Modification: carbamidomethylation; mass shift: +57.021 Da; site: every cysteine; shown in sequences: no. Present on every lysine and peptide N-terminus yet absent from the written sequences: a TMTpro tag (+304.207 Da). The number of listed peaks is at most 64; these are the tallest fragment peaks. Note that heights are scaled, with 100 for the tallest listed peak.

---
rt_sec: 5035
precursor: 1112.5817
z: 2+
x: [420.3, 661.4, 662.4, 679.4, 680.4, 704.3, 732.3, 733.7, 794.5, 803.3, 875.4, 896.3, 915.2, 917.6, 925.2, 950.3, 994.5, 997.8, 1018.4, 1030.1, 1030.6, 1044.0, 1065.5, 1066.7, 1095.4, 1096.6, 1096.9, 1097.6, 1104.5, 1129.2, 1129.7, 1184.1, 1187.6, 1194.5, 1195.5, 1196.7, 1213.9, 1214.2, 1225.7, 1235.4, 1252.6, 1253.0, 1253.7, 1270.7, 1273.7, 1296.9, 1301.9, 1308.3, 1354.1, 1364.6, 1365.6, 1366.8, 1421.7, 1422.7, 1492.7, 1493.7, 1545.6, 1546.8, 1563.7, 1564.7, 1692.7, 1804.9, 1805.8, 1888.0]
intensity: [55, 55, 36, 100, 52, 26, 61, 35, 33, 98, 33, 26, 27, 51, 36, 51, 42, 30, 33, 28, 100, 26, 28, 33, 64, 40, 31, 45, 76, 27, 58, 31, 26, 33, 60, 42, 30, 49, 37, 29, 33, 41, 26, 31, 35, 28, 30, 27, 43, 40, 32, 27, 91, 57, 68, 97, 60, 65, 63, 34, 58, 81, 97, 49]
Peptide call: DIQAAGGIVTAEDLNNYR (99%)
Theoretical neutral mass: 2223.1456 Da | Mass error: +1.5 ppm | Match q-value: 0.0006 | Order not fixed by the main ion series: I2-Q3, A11-E12, L14-R18
Peak assignments:
- 420.3: b1
- 661.4: b3
- 679.4: y5
- 680.4: y5 isotope
- 704.3: a4
- 732.3: b4
- 794.5: y6
- 803.3: b5
- 917.6: b7
- 994.5: y8
- 1030.6: b8
- 1095.4: y9
- 1096.6: y9 isotope
- 1129.7: b9
- 1194.5: y10
- 1364.6: y12
- 1365.6: y12 isotope
- 1421.7: y13
- 1422.7: y13 isotope
- 1492.7: y14
- 1545.6: b13
- 1563.7: y15
- 1564.7: y15 isotope
- 1804.9: y17
- 1805.8: y17 isotope

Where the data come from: Biological source: Macaca mulatta. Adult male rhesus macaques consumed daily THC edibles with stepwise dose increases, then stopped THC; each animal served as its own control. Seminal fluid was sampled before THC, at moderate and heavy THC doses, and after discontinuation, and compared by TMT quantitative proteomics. Experimental condition: run type: fraction series; material: seminal fluid; mixed conditions: pre-THC, moderate THC, heavy THC and post-discontinuation samples plus pooled reference. Enzyme used for proteolysis: trypsin. The instrument used was Orbitrap Fusion. Expect fragment mass errors of up to 0.5 m/z.